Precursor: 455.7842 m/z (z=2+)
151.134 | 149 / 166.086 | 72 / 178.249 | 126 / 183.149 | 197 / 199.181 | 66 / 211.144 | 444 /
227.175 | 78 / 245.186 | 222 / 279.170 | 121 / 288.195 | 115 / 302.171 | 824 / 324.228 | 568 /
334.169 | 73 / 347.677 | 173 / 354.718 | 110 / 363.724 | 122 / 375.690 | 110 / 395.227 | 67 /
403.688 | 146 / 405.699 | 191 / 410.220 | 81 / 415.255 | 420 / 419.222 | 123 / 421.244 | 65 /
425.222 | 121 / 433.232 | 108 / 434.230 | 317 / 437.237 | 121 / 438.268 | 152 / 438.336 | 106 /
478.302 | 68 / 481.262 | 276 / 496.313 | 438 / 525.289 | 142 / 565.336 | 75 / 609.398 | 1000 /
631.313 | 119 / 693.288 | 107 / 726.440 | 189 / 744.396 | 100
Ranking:
  ALPTLIPSV [strong]
Mass error: +0.4 ppm
Intensity explained: 43%
Cleavages seen: 3 of 8
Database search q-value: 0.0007
Protein match: Zinc finger protein 40 (HIVEP1, P15822)
Precursor neutral mass: 909.554 Da
Fragment annotation:
302.171  y3
324.228  int LIP
415.255  y4
478.302  b5-H2O
496.313  b5
609.398  b6
726.440  y7

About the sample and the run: Species: Homo sapiens. The workflow contained no protease digestion step. Spectra were acquired by CID fragmentation.